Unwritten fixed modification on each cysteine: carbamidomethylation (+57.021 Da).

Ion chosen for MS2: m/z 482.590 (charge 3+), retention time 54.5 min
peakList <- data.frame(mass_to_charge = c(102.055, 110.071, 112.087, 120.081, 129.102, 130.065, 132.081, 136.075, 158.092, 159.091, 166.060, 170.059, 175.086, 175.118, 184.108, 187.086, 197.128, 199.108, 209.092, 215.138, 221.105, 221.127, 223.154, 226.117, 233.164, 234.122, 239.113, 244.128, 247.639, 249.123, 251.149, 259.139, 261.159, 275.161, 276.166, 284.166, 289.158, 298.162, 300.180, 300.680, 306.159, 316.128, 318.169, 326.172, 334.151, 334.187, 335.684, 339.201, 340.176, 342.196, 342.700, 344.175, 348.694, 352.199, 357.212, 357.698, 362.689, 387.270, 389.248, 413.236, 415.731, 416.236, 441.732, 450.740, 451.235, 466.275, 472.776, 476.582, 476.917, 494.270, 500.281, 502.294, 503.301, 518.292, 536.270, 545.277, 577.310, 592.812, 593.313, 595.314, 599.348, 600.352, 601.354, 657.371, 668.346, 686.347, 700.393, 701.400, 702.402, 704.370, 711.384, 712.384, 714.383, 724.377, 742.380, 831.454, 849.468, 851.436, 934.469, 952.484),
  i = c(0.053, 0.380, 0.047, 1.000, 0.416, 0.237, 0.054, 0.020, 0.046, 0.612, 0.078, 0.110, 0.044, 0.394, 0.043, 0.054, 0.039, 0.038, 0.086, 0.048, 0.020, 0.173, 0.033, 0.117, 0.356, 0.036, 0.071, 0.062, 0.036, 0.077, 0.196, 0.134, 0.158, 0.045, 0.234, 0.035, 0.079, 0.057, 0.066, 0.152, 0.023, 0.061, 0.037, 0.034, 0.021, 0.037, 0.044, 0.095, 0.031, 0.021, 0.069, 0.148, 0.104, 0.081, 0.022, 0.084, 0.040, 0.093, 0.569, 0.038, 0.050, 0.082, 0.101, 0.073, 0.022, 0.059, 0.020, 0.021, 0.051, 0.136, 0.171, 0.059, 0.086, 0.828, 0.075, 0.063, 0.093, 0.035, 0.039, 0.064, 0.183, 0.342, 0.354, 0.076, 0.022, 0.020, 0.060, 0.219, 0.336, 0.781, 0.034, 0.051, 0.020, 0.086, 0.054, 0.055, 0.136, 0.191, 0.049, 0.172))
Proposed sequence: DKIHTFWEITR (confidence 0.99)
Formula: C67H100N18O18; Monoisotopic mass: 1444.7463 Da; Share of listed intensity explained: 61%; Cleavages seen: 9 of 10; Protein: Dynein regulatory complex subunit 4 (GAS8, O95995); Position in protein: 57-67; Species: Homo sapiens; Precursor neutral mass: 1444.748 Da
Matched peaks: 175.118 (y1); 276.166 (y2); 389.248 (y3); 518.292 (y4); 704.370 (y5); 851.436 (y6); 952.484 (y7); 545.277 (y8++); 244.128 (b2); 357.212 (b3); 494.270 (b4); 247.639 (b4++); 595.314 (b5); 298.162 (b5++); 742.380 (b6); 158.092 (y1-NH3); 259.139 (y2-NH3); 500.281 (y4-H2O); 344.175 (y5-NH3++); 934.469 (y7-H2O); 536.270 (y8-H2O++); 592.812 (y9-H2O++); 226.117 (b2-H2O); 339.201 (b3-H2O); 577.310 (b5-H2O); 289.158 (b5-H2O++); 724.377 (b6-H2O); 362.689 (b6-H2O++); 466.275 (a4); 476.582 (precursor-H2O+++); 476.917 (precursor-NH3+++); 197.128 (int IT-H2O); 215.138 (int IT); 221.127 (int TF-CO); 223.154 (int IH-CO); 239.113 (int HT); 249.123 (int TF); 251.149 (int IH); 306.159 (int FW-CO); 316.128 (int WE); 334.151 (int FW); 334.187 (int IHT-H2O); 352.199 (int IHT); 102.055 (E immonium); 110.071 (H immonium); 112.087 (R-NH3 immonium); 120.081 (F immonium); 159.091 (W immonium); 593.313 (y9-H2O++ iso1)

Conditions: The specimen is from Homo sapiens. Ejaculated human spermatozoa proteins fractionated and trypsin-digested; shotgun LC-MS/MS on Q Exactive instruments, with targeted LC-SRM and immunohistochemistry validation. Sample conditions: material: ejaculated spermatozoa. Peptides were produced with trypsin as the protease. MS/MS fragmentation: HCD.